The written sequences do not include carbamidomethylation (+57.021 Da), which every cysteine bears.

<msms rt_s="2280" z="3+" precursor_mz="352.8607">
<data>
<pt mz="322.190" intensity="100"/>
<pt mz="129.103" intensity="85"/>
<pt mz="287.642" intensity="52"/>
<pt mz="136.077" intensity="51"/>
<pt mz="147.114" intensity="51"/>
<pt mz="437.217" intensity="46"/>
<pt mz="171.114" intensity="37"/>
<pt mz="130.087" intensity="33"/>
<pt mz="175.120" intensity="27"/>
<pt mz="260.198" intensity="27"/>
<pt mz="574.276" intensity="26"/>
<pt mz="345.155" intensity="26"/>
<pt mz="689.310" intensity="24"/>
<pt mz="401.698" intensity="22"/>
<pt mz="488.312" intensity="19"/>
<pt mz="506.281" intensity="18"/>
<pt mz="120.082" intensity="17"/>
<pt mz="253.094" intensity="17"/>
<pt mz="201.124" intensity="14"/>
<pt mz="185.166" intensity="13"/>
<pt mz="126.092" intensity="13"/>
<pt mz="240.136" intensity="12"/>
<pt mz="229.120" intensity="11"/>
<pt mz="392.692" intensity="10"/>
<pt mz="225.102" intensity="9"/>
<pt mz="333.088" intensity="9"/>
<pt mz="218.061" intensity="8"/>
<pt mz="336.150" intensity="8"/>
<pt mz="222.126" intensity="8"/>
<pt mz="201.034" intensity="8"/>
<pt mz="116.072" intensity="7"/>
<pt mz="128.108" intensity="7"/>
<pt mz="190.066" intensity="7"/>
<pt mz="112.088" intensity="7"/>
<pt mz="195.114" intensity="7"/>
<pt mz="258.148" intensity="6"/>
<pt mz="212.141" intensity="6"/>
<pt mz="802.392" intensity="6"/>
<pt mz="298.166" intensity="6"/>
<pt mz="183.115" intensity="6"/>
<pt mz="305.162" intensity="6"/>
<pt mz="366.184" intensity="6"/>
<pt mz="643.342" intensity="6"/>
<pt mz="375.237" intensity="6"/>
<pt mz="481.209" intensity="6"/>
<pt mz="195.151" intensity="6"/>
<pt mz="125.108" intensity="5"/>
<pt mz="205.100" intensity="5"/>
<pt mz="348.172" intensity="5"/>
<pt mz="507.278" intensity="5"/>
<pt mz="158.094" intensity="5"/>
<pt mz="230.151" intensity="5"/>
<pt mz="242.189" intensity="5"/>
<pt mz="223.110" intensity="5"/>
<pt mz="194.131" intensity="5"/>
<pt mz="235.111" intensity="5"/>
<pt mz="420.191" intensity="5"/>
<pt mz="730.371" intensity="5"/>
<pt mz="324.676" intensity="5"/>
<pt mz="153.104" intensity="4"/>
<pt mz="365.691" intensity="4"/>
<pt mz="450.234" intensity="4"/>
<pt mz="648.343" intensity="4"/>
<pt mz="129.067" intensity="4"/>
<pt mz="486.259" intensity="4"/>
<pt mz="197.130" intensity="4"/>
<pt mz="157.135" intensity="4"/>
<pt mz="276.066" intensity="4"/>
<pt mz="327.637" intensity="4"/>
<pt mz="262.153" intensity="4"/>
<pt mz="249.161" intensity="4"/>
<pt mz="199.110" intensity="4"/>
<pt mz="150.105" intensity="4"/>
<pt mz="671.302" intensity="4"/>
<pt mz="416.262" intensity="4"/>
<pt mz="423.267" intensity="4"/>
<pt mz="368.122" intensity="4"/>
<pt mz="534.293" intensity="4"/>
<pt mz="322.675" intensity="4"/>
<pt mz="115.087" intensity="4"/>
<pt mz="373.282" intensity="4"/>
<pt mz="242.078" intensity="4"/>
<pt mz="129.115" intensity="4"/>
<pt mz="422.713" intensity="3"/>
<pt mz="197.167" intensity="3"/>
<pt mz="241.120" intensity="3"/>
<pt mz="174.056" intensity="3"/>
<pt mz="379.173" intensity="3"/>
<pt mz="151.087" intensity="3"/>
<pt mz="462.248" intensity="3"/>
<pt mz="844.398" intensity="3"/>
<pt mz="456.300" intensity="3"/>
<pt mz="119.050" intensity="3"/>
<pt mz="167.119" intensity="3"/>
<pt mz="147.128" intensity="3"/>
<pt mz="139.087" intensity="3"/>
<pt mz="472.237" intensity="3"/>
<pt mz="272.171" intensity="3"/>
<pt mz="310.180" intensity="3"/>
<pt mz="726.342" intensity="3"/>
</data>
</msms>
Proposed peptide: LVNSHMISR 90%
Modified residues: none
Theoretical neutral mass: 1055.5546 Da
Mass error: +5.4 ppm
Share of listed intensity explained: 10%
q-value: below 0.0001
Observed mass: 1055.560 Da
Assigned peaks: 112.088: immonium R-NH3, 129.115: immonium R, 158.094: y1-NH3, 175.120: y1, 185.166: a2, 195.151: b2-H2O, 262.153: y2, 310.180: b3-NH3, 365.691: y6²⁺, 375.237: y3, 422.713: y7²⁺, 506.281: y4, 643.342: y5, 730.371: y6

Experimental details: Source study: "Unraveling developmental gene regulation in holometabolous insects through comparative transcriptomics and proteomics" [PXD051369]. The sample was prepared from Bombyx mori. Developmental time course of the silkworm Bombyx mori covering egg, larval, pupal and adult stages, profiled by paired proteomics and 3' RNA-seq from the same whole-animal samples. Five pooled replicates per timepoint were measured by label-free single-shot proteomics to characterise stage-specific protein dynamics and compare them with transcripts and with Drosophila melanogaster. Protease: trypsin. Fragmentation was carried out by HCD, with Orbitrap Exploris 480 as the instrument.